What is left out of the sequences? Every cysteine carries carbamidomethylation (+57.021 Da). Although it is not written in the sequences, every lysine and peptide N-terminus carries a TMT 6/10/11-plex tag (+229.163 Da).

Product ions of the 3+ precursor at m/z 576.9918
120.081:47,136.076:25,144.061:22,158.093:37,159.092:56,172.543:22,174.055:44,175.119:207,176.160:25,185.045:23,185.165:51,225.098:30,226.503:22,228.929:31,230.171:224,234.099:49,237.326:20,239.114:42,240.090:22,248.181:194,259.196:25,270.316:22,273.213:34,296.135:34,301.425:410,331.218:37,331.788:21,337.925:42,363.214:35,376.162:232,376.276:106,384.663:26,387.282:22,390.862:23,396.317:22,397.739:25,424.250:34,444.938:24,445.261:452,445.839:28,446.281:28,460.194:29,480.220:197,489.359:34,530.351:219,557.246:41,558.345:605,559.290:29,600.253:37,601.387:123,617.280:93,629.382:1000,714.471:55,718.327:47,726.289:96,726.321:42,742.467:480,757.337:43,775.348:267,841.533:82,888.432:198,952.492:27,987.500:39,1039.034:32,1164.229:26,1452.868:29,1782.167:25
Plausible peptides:
- TNLALVIGTHSW[Dioxidation]R - probable, 90%
Calculated mass: 1727.9522 Da
Backbone bonds with an ion: 11 of 12
Identified fragments: {"629.382": "b4", "558.345": "b3", "742.467": "b5", "445.261": "b2", "775.348": "y6", "376.162": "y2-NH3", "230.171": "cleaved tag", "530.351": "a3", "175.119": "y1", "888.432": "y7", "480.220": "y3", "601.387": "a4", "617.280": "y4", "841.533": "b6", "159.092": "W immonium", "714.471": "a5", "718.327": "y5", "757.337": "y6-H2O", "239.114": "internal TH", "987.500": "y8", "331.218": "b1", "158.093": "y1-NH3", "600.253": "y4-NH3", "296.135": "internal GTH", "225.098": "internal HS"}

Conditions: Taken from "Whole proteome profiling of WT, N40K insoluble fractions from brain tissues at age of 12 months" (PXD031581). Species: Mus musculus. Experimental condition: run type: fraction series; material: hippocampus; time: 12 months of age; extract: RIPA-insoluble fraction (8 M urea, 2% SDS); tmt mix: wild type and N40K transgenic; fraction: 34. Enzymatic digestion was performed using trypsin. Instrument: Q Exactive HF; fragmentation: HCD.